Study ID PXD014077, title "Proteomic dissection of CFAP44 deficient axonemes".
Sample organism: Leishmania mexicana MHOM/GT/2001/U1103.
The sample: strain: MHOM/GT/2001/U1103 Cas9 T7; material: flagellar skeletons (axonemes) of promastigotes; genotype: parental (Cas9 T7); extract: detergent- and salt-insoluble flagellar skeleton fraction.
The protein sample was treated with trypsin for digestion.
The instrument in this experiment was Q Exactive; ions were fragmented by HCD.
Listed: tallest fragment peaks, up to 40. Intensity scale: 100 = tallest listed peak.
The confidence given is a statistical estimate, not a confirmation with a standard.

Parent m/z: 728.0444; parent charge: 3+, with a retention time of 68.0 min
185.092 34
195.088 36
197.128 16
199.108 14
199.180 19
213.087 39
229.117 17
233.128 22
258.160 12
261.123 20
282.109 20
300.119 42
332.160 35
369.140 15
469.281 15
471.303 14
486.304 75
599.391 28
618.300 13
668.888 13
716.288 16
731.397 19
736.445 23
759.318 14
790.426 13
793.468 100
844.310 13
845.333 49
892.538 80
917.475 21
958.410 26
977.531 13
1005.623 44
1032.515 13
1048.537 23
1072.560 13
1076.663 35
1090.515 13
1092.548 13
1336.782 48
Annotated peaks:
y4: 486.304
y5: 599.391
y6: 736.445
y7: 793.468
y8: 892.538
y9: 1005.623
y10: 1076.663
y12: 1336.782
y12(2+): 668.888
b2: 185.092
b3: 300.119
y2-18: 258.160
y4-17: 469.281
b3-18: 282.109
b4-18: 369.140
int(GH): 195.088
int(PD): 213.087
int(LD): 229.117
int(PY-28): 233.128
int(PY): 261.123
int(PYA): 332.160
Matches:
* SPDSSSGLDPYAIVGHLPLTR (0.99)
Modified residues: none; Theoretical neutral mass: 2181.1066 Da; Mass error: +2.2 ppm; Explained intensity: 69%; Cleavages seen: 10 of 20; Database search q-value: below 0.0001; Protein match: Uncharacterized protein (LMXM_33_2080, E9B4Z3); Position in protein: 1257-1277; Taxon: Leishmania mexicana; Measured neutral mass: 2181.111 Da; Order not fixed by the main ion series: S1-P2, S4-D9, P10-Y11, P18-R21